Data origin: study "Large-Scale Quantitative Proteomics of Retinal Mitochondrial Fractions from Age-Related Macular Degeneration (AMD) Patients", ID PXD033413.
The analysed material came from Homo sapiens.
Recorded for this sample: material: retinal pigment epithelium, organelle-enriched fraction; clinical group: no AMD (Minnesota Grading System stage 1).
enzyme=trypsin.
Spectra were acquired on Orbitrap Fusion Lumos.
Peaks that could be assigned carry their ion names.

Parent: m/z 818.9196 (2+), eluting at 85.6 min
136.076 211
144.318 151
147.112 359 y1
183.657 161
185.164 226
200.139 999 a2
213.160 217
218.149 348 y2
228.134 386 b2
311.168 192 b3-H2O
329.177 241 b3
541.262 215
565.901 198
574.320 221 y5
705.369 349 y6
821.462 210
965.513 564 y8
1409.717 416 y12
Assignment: NLTTNQFLMQEVAK
Certainty: near certain, 99%
Precursor mass error: -2.7 ppm | Bond coverage: 7 of 13 | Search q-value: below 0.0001 | Source protein: Constitutive coactivator of PPAR-gamma-like protein 2 (FAM120C, Q9NX05) | Residues: 286-299 | Order not fixed by the main ion series: N1-L2, T4-Q6, F7-L8, Q10-V12